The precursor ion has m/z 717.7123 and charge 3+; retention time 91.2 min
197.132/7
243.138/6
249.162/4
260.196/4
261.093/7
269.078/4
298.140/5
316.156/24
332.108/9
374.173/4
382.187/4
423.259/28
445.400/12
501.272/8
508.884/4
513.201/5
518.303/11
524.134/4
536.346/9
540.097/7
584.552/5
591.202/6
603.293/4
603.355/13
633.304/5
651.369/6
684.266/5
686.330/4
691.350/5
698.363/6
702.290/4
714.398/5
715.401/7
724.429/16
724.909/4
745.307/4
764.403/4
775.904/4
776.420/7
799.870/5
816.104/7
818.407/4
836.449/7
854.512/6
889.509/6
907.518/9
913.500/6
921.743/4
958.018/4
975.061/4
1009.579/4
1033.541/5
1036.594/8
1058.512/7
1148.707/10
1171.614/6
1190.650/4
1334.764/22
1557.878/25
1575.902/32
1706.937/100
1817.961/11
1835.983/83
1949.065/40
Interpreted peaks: 260.20 = y2, 261.09 = internal-EM, 298.14 = b3-H2O, 316.16 = b3, 374.17 = internal-LEM, 423.26 = y3, 518.30 = y8++, 536.35 = y4, 603.36 = y10++, 724.43 = y12++, 799.87 = b14-NH3++, 889.51 = y7-H2O, 907.52 = y7, 1148.71 = y9, 1334.76 = y11, 1557.88 = y13-H2O, 1575.90 = y13, 1706.94 = y14, 1817.96 = y15-H2O, 1835.98 = y15, 1949.07 = y16
Sequence: SDLEMQIEGLKEELIYLK
Match probability: 0.95
Lower-ranked matches: none found
Monoisotopic mass: 2150.1181 Da
Error: -1.4 ppm
Matched intensity: 66%
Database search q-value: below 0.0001
Observed mass: 2150.115 Da
Residues whose order the peaks leave open: S1-D2, E12-L14, L17-K18

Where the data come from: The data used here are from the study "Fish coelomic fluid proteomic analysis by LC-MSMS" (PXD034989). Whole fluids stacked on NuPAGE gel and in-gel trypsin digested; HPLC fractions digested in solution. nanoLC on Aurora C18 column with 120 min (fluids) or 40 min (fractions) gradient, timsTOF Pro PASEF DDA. Protease for the digest: trypsin. Instrument of acquisition: timsTOF Pro.